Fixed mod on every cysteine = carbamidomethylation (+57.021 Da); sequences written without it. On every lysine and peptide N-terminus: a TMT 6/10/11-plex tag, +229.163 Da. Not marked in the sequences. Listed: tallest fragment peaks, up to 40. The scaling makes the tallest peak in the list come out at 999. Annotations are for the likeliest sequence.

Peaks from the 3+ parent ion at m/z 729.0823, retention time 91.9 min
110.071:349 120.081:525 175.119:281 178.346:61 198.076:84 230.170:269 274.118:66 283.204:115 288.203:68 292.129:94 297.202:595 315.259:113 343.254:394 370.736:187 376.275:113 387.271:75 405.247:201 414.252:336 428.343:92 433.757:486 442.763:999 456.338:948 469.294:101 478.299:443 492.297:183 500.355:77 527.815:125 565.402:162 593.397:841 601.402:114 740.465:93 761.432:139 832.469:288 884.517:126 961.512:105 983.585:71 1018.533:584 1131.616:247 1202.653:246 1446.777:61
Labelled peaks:
* 175.119 = y1 +R
* 288.203 = y2 +L
* 387.271 = y3 +V
* 500.355 = y4 +I
* 601.402 = y5 +T
* 761.432 = y6 +C
* 832.469 = y7 +A
* 961.512 = y8 +E
* 1018.533 = y9 +G
* 1131.616 = y10 +L
* 1202.653 = y11 +A
* 343.254 = b1 +L
* 456.338 = b2 +I
* 593.397 = b3 +H
* 297.202 = b3^2
* 740.465 = b4 +F
* 370.736 = b4^2
* 414.252 = b5^2 +S
* 884.517 = b6 +G
* 442.763 = b6^2
* 983.585 = b7 +V
* 492.297 = b7^2
* 527.815 = b8^2 +A
* 405.247 = b5-H2O^2
* 433.757 = b6-H2O^2
* 315.259 = a1
* 428.343 = a2
* 565.402 = a3
* 274.118 = int. FSG-H2O
* 292.129 = int. FSG
* 110.071 = immonium H
* 120.081 = immonium F
* 230.170 = tag ion
Shortlist:
1. LIHFSGVALGEACTIVLR | 99%
Chemical formula: C96[13C]4H166N25[15N]O26S; Theoretical neutral mass: 2184.2292 Da; Share of listed intensity explained: 91%; Backbone bonds with an ion: 17 of 17; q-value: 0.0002; Observed mass: 2184.225 Da; Order not fixed by the main ion series: none

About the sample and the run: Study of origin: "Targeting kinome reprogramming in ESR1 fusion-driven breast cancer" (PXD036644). Species listed for the study: Homo sapiens and Mus musculus. Recorded for this sample: material: patient-derived xenograft tumor; clinical group: ER-positive breast cancer; fraction: 04. Cleavage enzyme: trypsin. Acquisition details: instrument LTQ Orbitrap, fragmentation HCD.